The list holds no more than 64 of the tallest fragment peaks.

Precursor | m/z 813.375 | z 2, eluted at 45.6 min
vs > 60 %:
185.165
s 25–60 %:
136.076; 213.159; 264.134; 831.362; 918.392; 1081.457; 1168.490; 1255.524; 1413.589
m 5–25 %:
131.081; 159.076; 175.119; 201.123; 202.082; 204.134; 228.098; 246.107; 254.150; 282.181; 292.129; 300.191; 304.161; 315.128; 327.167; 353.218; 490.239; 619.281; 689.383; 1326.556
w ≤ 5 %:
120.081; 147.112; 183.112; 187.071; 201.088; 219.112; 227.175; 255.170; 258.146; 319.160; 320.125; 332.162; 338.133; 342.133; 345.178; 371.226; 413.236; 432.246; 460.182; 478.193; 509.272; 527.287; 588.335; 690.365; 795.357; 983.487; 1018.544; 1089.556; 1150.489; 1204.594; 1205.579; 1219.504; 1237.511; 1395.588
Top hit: VLSASSYSPDEWER
Chance of being right: 99%
PTMs: none
Chemical formula: C71H104N18O26
Matched intensity: 78%
Residues the ladder does not order: V1-L2, P9-D10
Peak assignments: y1 (175.119), y2 (304.161), y3 (490.239), y4 (619.281), y6 (831.362), y7 (918.392), y8 (1081.457), y9 (1168.490), y10 (1255.524), y11 (1326.556), y12 (1413.589), b2 (213.159), b3 (300.191), b4 (371.226), y10-H2O (1237.511), y12-H2O (1395.588), b3-H2O (282.181), b4-H2O (353.218), b6-H2O (527.287), a2 (185.165), int SA-CO (131.081), int SA (159.076), int LS-H2O (183.112), int LS (201.123), int SAS-H2O (228.098), int SAS (246.107), int SSY-H2O (320.125), int SSY (338.133), imm Y (136.076)

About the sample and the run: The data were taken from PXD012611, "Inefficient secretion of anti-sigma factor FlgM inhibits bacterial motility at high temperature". The biological material was derived from Escherichia coli. Sample conditions: run type: fraction series; material: cells; pool: peptides of all growth temperatures (37°C and 42°C); extract: high pH reversed-phase peptide fraction. Cleaved with trypsin. Data acquired on Q Exactive.